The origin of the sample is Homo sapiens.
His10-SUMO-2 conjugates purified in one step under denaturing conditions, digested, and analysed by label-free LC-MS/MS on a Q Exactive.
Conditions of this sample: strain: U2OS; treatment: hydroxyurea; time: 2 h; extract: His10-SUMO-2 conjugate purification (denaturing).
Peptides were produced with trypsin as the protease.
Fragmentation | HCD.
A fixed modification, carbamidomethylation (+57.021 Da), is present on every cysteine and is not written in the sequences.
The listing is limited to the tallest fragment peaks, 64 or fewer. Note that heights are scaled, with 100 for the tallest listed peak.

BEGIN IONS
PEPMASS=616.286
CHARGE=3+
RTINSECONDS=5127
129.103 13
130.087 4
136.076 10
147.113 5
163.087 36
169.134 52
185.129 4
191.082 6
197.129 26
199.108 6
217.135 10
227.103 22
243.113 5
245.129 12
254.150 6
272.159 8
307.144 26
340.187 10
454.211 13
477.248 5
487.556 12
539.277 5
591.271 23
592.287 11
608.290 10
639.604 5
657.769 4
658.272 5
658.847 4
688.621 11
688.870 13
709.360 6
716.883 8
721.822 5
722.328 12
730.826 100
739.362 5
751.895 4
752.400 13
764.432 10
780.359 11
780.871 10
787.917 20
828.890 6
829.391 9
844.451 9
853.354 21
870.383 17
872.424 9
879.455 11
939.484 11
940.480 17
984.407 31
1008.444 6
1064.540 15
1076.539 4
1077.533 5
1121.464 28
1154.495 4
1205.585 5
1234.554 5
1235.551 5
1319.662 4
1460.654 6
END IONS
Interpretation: [+43.0058]-FPVPELHMFDHFCK (prob. 0.99)
Modified residues: carbamylation on the N-terminus | Formula: C86H119N21O21S2 | Bond coverage: 11 of 13 | Organism: Homo sapiens | Residues the ladder does not order: P4-E5, F9-D10
Peak labels:
- 129.103: y1-H2O
- 130.087: y1-NH3
- 147.113: y1
- 163.087: a1
- 191.082: b1
- 307.144: y2
- 340.187: int. PEL
- 454.211: y3
- 477.248: int. PELH
- 487.556: y11 3+
- 591.271: y4
- 608.290: int. PELHM
- 721.822: y11-H2O 2+
- 730.826: y11 2+
- 780.359: y12 2+
- 828.890: y13 2+
- 829.391: y13 2+ 13C
- 853.354: y6
- 984.407: y7
- 1121.464: y8
- 1234.554: y9
- 1235.551: y9 13C
- 1460.654: y11